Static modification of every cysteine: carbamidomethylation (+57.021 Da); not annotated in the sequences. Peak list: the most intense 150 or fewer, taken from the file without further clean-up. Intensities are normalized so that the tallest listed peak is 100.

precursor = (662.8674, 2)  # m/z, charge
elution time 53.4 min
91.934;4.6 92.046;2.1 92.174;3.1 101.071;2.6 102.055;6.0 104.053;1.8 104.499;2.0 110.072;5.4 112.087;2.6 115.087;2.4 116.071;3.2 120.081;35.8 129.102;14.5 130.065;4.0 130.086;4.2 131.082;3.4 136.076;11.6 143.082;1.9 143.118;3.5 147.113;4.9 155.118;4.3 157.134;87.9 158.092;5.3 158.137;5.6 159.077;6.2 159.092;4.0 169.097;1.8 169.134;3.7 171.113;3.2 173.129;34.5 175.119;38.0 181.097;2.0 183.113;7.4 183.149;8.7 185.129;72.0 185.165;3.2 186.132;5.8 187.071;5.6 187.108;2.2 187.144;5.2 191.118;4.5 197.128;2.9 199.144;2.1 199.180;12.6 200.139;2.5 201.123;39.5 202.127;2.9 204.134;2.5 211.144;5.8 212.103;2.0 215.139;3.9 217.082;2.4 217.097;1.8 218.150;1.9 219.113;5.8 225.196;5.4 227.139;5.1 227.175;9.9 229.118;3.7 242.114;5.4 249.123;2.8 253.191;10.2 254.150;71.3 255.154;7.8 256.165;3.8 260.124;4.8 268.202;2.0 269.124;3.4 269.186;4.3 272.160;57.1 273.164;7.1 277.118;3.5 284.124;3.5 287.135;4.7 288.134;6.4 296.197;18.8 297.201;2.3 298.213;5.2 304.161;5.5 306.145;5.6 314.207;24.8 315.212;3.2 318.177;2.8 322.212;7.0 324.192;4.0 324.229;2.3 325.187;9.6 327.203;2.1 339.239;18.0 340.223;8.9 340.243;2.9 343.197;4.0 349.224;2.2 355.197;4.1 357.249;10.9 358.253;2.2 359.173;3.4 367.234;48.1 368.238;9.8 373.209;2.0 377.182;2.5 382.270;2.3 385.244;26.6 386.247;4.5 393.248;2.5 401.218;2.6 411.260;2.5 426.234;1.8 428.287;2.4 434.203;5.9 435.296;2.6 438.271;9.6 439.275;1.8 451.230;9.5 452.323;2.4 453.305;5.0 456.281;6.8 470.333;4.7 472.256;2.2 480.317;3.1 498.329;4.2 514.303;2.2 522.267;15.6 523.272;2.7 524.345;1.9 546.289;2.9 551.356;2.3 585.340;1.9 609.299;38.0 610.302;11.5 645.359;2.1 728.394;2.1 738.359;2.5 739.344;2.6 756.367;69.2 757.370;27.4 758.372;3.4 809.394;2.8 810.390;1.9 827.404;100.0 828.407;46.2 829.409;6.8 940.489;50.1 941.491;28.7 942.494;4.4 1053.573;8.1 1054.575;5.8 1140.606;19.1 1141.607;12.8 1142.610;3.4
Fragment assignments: E immonium 102.06 | R-NH3 immonium 112.09 | F immonium 120.08 | a2 157.13 | y1-NH3 158.09 | a2 isotope 158.14 | int(LS-CO) 173.13 | y1 175.12 | int(LS-H2O) 183.11 | b2 185.13 | b2 isotope 186.13 | int(AF-CO) 191.12 | int(LL-CO) 199.18 | int(LS) 201.12 | int(LS) isotope 202.13 | int(AF) 219.11 | int(LL) 227.18 | int(FE-CO) 249.12 | b3-H2O 254.15 | b3-H2O isotope 255.15 | b3 272.16 | b3 isotope 273.16 | int(FE) 277.12 | y2-NH3 287.14 | int(AFS-H2O) 288.13 | int(LSL-H2O) 296.20 | int(LSL-H2O) isotope 297.20 | int(LLA) 298.21 | y2 304.16 | int(AFS) 306.15 | int(LSL) 314.21 | int(LSL) isotope 315.21 | a4 357.25 | a4 isotope 358.25 | b4-H2O 367.23 | b4-H2O isotope 368.24 | int(AFSA) 377.18 | b4 385.24 | b4 isotope 386.25 | y3-NH3 434.20 | y3 451.23 | a5 470.33 | b5-H2O 480.32 | b5 498.33 | y4 522.27 | y4 isotope 523.27 | b6-H2O 551.36 | y5 609.30 | y5 isotope 610.30 | y6-H2O 738.36 | y6-NH3 739.34 | y6 756.37 | y6 isotope 757.37 | y6 2nd isotope 758.37 | y7-H2O 809.39 | y7-H2O isotope 810.39 | y7 827.40 | y7 isotope 828.41 | y7 2nd isotope 829.41 | y8 940.49 | y8 isotope 941.49 | y8 2nd isotope 942.49 | y9 1053.57 | y9 isotope 1054.58 | y10 1140.61 | y10 isotope 1141.61 | y10 2nd isotope 1142.61
Peptide: ALSLLAFSAFER, very strong, 99%
Molecular formula: C62H97N15O17; Calculated mass: 1323.7187 Da; Cleavages seen: 10 of 11; Order taken from the database: A1-L2
Likely also present: SATLIATPLNTLM(+15.99)VLDNGK [z=3] - y1 147.11 | b2 159.08 | y2 204.13 | b3 260.12 | y3 318.18 | b4 373.21 | y5 546.29 | y6 645.36

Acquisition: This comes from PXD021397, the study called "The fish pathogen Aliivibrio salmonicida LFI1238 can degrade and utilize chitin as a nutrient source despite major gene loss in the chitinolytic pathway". The sample material stems from Aliivibrio salmonicida LFI1238. Sample details: strain: LFI1238; medium: minimal medium with 1% beta-chitin as sole carbon source; time: mid-exponential phase. The digestion used trypsin. Which instrument and fragmentation? Q Exactive and HCD.